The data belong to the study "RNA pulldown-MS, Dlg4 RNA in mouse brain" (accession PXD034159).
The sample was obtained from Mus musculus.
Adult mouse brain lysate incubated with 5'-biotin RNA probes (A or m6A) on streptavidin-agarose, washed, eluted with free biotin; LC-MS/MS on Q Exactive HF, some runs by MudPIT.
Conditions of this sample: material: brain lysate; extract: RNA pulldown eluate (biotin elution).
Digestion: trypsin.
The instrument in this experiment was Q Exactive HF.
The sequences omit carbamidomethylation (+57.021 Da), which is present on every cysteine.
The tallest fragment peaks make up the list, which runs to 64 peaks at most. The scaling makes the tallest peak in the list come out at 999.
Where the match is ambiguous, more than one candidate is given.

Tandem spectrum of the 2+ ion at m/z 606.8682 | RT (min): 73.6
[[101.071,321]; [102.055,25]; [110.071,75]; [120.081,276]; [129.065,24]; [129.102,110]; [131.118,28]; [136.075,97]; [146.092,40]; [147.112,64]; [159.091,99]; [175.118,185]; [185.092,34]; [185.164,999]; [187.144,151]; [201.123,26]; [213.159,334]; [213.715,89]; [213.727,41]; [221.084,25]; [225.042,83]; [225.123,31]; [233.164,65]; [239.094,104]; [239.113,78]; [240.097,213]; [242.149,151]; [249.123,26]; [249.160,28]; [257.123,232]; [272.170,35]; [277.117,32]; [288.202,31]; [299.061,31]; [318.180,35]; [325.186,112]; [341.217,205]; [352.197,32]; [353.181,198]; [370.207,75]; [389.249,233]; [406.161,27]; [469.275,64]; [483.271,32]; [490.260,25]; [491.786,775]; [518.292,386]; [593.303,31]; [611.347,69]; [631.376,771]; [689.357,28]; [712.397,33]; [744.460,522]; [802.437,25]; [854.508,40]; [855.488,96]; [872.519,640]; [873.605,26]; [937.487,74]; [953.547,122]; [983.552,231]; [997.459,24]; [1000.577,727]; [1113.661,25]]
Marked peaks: 175.118 is y1, 288.202 is y2, 389.249 is y3, 518.292 is y4, 631.376 is y5, 744.460 is y6, 872.519 is y7, 1000.577 is y8, 1113.661 is y9, 213.159 is b2, 341.217 is b3, 469.275 is b4, 854.508 is y7-H2O, 855.488 is y7-NH3, 983.552 is y8-NH3, 491.786 is y8-H2O++, 185.164 is a2, 242.149 is internal IQ, 257.123 is internal QQ, 370.207 is internal IQQ, 101.071 is imm. Q, 102.055 is imm. E
Putative peptide: VIQQILETLR [secure, 99%]
PTMs: none; Elemental formula: C54H97N15O16; Calculated monoisotopic mass: 1211.7238 Da; Precursor mass error: -1.6 ppm; Explained intensity: 72%; From protein: Myosin phosphatase Rho-interacting protein (Mprip, Q5SWZ5); Position in protein: 1565-1574; Measured neutral mass: 1211.722 Da; Residues whose order the peaks leave open: none